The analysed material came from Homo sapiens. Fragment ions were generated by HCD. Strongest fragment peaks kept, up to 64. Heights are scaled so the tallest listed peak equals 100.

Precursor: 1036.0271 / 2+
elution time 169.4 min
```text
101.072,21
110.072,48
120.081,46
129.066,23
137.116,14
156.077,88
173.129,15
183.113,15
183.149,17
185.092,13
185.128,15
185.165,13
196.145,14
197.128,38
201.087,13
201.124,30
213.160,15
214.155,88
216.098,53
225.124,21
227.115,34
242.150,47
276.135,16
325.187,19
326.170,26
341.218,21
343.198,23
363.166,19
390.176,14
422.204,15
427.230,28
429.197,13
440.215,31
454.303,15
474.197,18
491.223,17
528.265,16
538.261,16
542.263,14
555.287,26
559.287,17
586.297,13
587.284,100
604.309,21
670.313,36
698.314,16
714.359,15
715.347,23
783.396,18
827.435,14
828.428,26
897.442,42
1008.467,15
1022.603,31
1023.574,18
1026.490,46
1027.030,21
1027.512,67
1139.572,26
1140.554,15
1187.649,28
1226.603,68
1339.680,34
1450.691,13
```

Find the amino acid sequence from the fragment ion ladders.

Precursor record: m/z 1036.0271 | charge 2+ | neutral mass 2070.040 Da.

The y ladder begins at 19.018 (water plus a proton) and is read from the C-terminus:
y1 156.077: +137.059 = H
y2 227.115: +71.038 = A
y4 427.230: +200.115 = a gap that may be L/I + S, or T + V (this step gives no order)
y5 555.287: +128.057 = Q
y6 670.313: +115.026 = D
y7 783.396: +113.083 = L/I
y8 897.442: +114.046 = N
y9 1026.490: +129.048 = E
y10 1139.572: +113.082 = L/I
y11 1226.603: +87.031 = S
y12 1339.680: +113.077 = L/I
MH+ minus the last y ion: 731.37 = residues not identified by this step

Starting from a proton (1.007), the b series reads from the N-terminus:
b2 242.150: +241.143 = a gap that may be L/I + Q (this step gives no order)
b3 343.198: +101.048 = T
b5 604.309: +261.111 = a gap that may be F + N (this step gives no order)

Joining the ladders at b 604.309 and y 1339.680: 128.07 = Q

Together the steps give {241.143}T{261.111}QLSLENLDQ{200.115}AH, with each open stretch written as its mass. Any L could be I.

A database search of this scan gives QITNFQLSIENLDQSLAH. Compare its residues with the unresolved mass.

QI weighs 241.143, for the gap of 241.143.
NF weighs 261.111, for the gap of 261.111.
SL weighs 200.116, for the gap of 200.115.
The peptide's calculated mass is 2070.038 Da.

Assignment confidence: firm, 99%
Peak assignments: y1 = 156.077 | y2 = 227.115 | y4 = 427.230 | y5 = 555.287 | y6 = 670.313 | y7 = 783.396 | y8 = 897.442 | y9 = 1026.490 | y10 = 1139.572 | y11 = 1226.603 | y12 = 1339.680 | b2 = 242.150 | b3 = 343.198 | b5 = 604.309 | y5-NH3 = 538.261 | y9-H2O = 1008.467 | b2-NH3 = 225.124 | b3-H2O = 325.187 | b3-NH3 = 326.170 | b4-NH3 = 440.215 | b5-H2O = 586.297 | b5-NH3 = 587.284 | b6-H2O = 714.359 | b6-NH3 = 715.347 | b7-H2O = 827.435 | b7-NH3 = 828.428 | a1 = 101.072 | a2 = 214.155 | prec-H2O^2+ = 1027.030 | prec-NH3^2+ = 1027.512 | int(LS-CO) = 173.129 | int(LS-H2O) = 183.113 | int(LA) = 185.128 | int(LS) = 201.124 | int(TN) = 216.098 | int(FQ) = 276.135 | int(TNF) = 363.166 | int(NFQ) = 390.176 | int(TNFQ) = 491.223 | immonium H = 110.072 | immonium F = 120.081